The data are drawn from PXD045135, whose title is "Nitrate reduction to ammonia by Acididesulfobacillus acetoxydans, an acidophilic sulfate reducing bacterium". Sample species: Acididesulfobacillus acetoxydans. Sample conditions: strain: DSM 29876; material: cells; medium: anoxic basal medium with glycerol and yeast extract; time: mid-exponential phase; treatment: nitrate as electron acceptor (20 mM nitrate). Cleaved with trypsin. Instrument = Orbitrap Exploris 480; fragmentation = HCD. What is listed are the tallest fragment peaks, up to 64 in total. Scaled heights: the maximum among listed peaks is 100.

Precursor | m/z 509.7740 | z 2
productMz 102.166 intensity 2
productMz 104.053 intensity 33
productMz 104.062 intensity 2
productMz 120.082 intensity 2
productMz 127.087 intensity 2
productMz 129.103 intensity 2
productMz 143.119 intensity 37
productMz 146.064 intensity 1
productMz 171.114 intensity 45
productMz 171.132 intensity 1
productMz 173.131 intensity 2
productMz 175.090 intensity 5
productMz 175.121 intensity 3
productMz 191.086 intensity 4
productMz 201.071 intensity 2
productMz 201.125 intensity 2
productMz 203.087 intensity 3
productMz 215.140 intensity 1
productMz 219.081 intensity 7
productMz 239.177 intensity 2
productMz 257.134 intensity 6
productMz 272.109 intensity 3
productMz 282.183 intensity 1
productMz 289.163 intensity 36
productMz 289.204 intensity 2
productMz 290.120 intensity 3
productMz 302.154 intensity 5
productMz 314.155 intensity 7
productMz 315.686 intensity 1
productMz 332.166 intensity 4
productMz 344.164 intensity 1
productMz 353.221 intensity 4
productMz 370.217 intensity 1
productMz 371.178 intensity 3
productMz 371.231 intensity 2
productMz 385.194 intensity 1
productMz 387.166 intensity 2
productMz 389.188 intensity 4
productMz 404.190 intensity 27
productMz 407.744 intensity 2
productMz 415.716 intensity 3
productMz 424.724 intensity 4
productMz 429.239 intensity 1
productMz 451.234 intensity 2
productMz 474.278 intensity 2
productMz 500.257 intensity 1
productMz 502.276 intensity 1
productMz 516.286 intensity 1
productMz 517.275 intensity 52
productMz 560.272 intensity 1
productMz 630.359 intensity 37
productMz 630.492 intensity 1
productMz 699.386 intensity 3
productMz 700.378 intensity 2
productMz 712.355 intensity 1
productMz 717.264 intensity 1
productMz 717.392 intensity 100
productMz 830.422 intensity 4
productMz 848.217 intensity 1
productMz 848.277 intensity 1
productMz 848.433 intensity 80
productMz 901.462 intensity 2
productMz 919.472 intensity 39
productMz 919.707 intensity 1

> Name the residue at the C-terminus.
Arginine, R.

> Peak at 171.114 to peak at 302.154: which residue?
They sit 131.040 apart, and that matches methionine (M) (residue mass 131.040).

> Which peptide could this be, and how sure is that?
VAMSLLDGGR
Probability correct: 99%

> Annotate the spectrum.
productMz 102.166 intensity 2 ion ?
productMz 104.053 intensity 33 ion immonium M
productMz 104.062 intensity 2 ion ?
productMz 120.082 intensity 2 ion ?
productMz 127.087 intensity 2 ion ?
productMz 129.103 intensity 2 ion ?
productMz 143.119 intensity 37 ion a2
productMz 146.064 intensity 1 ion ?
productMz 171.114 intensity 45 ion b2
productMz 171.132 intensity 1 ion ?
productMz 173.131 intensity 2 ion int SL-28
productMz 175.090 intensity 5 ion int AM-28
productMz 175.121 intensity 3 ion y1
productMz 191.086 intensity 4 ion int MS-28
productMz 201.071 intensity 2 ion int MS-18
productMz 201.125 intensity 2 ion int SL
productMz 203.087 intensity 3 ion int AM
productMz 215.140 intensity 1 ion ?
productMz 219.081 intensity 7 ion int MS
productMz 239.177 intensity 2 ion ?
productMz 257.134 intensity 6 ion ?
productMz 272.109 intensity 3 ion int AMS-18
productMz 282.183 intensity 1 ion ?
productMz 289.163 intensity 36 ion y3
productMz 289.204 intensity 2 ion ?
productMz 290.120 intensity 3 ion int AMS
productMz 302.154 intensity 5 ion b3
productMz 314.155 intensity 7 ion int MSL-18
productMz 315.686 intensity 1 ion y6^2
productMz 332.166 intensity 4 ion int MSL
productMz 344.164 intensity 1 ion ?
productMz 353.221 intensity 4 ion ?
productMz 370.217 intensity 1 ion ?
productMz 371.178 intensity 3 ion b4-18
productMz 371.231 intensity 2 ion ?
productMz 385.194 intensity 1 ion ?
productMz 387.166 intensity 2 ion y4-17
productMz 389.188 intensity 4 ion b4
productMz 404.190 intensity 27 ion y4
productMz 407.744 intensity 2 ion ?
productMz 415.716 intensity 3 ion y8-18^2
productMz 424.724 intensity 4 ion y8^2
productMz 429.239 intensity 1 ion int SLLD
productMz 451.234 intensity 2 ion y9-18^2
productMz 474.278 intensity 2 ion a5
productMz 500.257 intensity 1 ion ?
productMz 502.276 intensity 1 ion b5
productMz 516.286 intensity 1 ion ?
productMz 517.275 intensity 52 ion y5
productMz 560.272 intensity 1 ion ?
productMz 630.359 intensity 37 ion y6
productMz 630.492 intensity 1 ion ?
productMz 699.386 intensity 3 ion y7-18
productMz 700.378 intensity 2 ion ?
productMz 712.355 intensity 1 ion ?
productMz 717.264 intensity 1 ion ?
productMz 717.392 intensity 100 ion y7
productMz 830.422 intensity 4 ion y8-18
productMz 848.217 intensity 1 ion ?
productMz 848.277 intensity 1 ion ?
productMz 848.433 intensity 80 ion y8
productMz 901.462 intensity 2 ion y9-18
productMz 919.472 intensity 39 ion y9
productMz 919.707 intensity 1 ion ?

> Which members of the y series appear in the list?
y1, y3, y4, y5, y6, y7, y8 and y9.

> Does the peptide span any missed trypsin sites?
Count: 0.

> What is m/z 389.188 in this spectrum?
m/z: 389.188 | Ion: b4 | Description: the first 4 residues (VAMS), charge 1+

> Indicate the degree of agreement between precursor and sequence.
Calculated m/z: 509.7711; error: +5.6 ppm.